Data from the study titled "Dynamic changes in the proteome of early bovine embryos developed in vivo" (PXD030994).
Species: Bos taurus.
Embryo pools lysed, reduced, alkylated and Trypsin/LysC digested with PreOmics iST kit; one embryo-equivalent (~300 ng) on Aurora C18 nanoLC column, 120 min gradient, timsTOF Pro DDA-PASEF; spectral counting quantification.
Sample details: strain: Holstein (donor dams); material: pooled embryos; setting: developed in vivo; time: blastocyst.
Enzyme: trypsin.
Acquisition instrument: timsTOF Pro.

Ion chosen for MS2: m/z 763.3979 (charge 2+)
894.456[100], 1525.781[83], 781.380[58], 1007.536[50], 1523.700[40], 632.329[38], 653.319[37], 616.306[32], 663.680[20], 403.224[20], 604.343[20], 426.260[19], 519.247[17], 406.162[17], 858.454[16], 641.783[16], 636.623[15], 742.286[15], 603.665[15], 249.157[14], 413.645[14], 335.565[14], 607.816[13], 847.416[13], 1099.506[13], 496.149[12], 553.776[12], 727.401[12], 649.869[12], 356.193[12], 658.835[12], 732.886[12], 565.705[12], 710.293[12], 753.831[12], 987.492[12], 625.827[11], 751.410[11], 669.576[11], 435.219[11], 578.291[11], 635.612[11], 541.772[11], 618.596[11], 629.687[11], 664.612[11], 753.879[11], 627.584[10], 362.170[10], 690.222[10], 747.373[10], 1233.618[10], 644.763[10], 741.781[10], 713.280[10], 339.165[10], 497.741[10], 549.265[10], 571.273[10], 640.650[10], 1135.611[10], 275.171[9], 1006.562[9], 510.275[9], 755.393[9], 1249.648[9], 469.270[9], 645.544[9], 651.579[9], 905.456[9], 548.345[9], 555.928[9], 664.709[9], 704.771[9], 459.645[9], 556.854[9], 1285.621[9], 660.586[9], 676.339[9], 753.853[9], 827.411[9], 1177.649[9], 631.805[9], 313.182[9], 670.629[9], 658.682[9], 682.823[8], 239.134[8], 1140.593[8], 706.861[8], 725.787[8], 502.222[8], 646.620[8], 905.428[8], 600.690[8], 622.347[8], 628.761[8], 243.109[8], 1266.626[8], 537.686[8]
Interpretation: LYNQLLQSYQQK
Conf.: almost certain
PTMs: none
Precursor mass error: -8.1 ppm
Matched intensity: 36%
Cleavages seen: 9 of 11
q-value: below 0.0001
Species: Bos taurus
Residues whose order the peaks leave open: S8-Y9, Q11-K12
Annotation: 894.456 is y7, 1525.781 is prec, 781.380 is y6, 1007.536 is y8, 632.329 is b5, 653.319 is y5, 403.224 is y3, 604.343 is a5, 519.247 is b4, 249.157 is a2, 727.401 is b6-H2O, 1233.618 is b10-H2O, 549.265 is y4-NH3, 1135.611 is y9, 275.171 is y2, 1249.648 is y10, 469.270 is int(NQLL), 706.861 is y11²⁺, 502.222 is b4-NH3